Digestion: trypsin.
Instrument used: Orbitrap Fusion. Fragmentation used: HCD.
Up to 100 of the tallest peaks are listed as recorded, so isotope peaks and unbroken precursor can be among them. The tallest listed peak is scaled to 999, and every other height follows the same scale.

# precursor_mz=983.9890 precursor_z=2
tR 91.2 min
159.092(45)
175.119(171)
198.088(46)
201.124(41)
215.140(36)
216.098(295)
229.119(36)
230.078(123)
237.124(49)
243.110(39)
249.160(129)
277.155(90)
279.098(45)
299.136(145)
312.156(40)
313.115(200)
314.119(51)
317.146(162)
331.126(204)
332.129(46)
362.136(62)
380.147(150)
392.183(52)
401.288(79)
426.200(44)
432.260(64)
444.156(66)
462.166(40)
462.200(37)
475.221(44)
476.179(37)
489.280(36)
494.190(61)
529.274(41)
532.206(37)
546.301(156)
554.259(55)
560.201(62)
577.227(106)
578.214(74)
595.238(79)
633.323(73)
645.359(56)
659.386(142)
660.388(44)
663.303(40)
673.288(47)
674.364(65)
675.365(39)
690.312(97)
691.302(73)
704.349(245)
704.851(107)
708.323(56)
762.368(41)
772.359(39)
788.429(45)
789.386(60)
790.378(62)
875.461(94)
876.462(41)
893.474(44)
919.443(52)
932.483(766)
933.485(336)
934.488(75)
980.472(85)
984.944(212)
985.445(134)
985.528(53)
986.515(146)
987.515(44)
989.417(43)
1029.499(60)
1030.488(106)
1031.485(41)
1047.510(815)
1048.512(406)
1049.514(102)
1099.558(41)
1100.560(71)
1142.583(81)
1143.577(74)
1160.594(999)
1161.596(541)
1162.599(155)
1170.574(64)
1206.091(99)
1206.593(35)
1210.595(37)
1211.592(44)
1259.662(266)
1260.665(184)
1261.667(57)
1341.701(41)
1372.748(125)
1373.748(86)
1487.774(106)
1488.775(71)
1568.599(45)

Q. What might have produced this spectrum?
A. TNTYDLVLN[Deamidated]GSEIGGGSIR (confidence 99%)

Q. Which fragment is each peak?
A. y1 (175.12), b2-H2O (198.09), internal SI (201.12), b2 (216.10), internal DL (229.12), internal YD (279.10), b3-H2O (299.14), b3 (317.15), internal TYD-H2O (362.14), internal TYD (380.15), internal YDL (392.18), y4 (432.26), b4-H2O (462.20), y5 (489.28), internal NTYD (494.19), y6-NH3 (529.27), y6 (546.30), b5-H2O (577.23), b5-NH3 (578.21), b5 (595.24), y7 (659.39), y7 13C (660.39), b6-H2O (690.31), b6-NH3 (691.30), b6 (708.32), y8 (788.43), b7-H2O (789.39), y9 (875.46), y9 13C (876.46), y10 (932.48), y10 13C (933.49), y10 13C2 (934.49), y11-H2O (1029.50), y11-NH3 (1030.49), y11-NH3 13C (1031.49), y11 (1047.51), y11 13C (1048.51), y11 13C2 (1049.51), y12-H2O (1142.58), y12-H2O 13C (1143.58), y12 (1160.59), y12 13C (1161.60), y12 13C2 (1162.60), y13 (1259.66), y13 13C (1260.67), y13 13C2 (1261.67), y14 (1372.75), y14 13C (1373.75), y15 (1487.77), y15 13C (1488.78)

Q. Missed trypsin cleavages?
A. Missed sites: 0.

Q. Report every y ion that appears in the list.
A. y1, y4, y5, y6, y7, y8, y9, y10, y11, y12, y13, y14 and y15.

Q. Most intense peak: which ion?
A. mz=1160.594; ion=y12; description=the last 12 residues (LNGSEIGGGSIR), charge 1+

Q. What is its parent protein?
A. Aspartate--tRNA ligase (aspS, Q8RGJ4), residues 476 to 494.